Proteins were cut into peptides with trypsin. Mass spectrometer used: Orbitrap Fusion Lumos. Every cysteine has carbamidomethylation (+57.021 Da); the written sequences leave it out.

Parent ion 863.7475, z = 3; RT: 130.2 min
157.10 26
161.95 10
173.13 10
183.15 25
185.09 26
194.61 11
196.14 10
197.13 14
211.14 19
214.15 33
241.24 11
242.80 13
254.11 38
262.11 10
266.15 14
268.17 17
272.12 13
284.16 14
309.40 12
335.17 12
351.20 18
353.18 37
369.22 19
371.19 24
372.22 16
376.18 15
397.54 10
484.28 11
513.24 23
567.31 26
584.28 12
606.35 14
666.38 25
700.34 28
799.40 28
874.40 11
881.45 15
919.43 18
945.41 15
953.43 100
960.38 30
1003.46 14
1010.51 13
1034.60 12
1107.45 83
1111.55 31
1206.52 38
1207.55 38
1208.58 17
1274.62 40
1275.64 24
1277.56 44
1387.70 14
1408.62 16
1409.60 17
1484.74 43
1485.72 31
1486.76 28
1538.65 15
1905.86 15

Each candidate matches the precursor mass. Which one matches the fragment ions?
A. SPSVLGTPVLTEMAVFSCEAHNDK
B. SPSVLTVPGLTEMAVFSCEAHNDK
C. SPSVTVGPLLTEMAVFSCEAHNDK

Answer: B

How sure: high
Peak identities: 157.10 (a2); 185.09 (b2); 197.13 (VP internal); 254.11 (b3-H2O); 268.17 (PGL internal); 272.12 (b3); 284.16 (PSV internal); 353.18 (b4-H2O); 369.22 (PGLT internal); 371.19 (b4); 376.18 (y3); 484.28 (b5); 513.24 (y4); 567.31 (b6-H2O); 584.28 (y5); 666.38 (b7-H2O); 953.43 (y17++); 960.38 (y8); 1034.60 (b11-H2O); 1107.45 (y9); 1206.52 (y10); 1277.56 (y11); 1408.62 (y12); 1905.86 (y17)